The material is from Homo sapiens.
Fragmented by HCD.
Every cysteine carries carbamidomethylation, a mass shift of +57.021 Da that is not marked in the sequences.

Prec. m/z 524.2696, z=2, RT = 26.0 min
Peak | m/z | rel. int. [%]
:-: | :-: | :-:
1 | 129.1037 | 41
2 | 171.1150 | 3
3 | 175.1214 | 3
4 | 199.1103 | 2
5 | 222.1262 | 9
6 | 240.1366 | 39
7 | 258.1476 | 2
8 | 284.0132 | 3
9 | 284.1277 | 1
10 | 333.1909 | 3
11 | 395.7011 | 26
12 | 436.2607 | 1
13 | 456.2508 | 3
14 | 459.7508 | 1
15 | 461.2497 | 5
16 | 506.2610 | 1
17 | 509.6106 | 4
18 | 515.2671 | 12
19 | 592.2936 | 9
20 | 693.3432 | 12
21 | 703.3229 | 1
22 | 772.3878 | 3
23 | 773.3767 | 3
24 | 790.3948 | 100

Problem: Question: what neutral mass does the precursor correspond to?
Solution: 1046.525 Da, found by subtracting 1.00728 from the m/z and multiplying the difference by 2.

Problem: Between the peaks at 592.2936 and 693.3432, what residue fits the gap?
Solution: The gap amounts to 101.0496; the matching residue is threonine (T) at residue mass 101.0477.

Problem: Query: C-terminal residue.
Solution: That is arginine (R).

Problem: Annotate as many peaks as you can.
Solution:
171.1150: internal PT-CO
175.1214: y1
199.1103: internal PT
222.1262: y4-H2O++
240.1366: b2-H2O
258.1476: b2
333.1909: y3
395.7011: y7++
456.2508: b4
459.7508: y8++
461.2497: y4
515.2671: precursor-H2O++
592.2936: y5
693.3432: y6
772.3878: y7-H2O
773.3767: y7-NH3
790.3948: y7

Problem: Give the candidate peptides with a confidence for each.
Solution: EKPTMQASR
Conf.: 99%
Not ruled out: -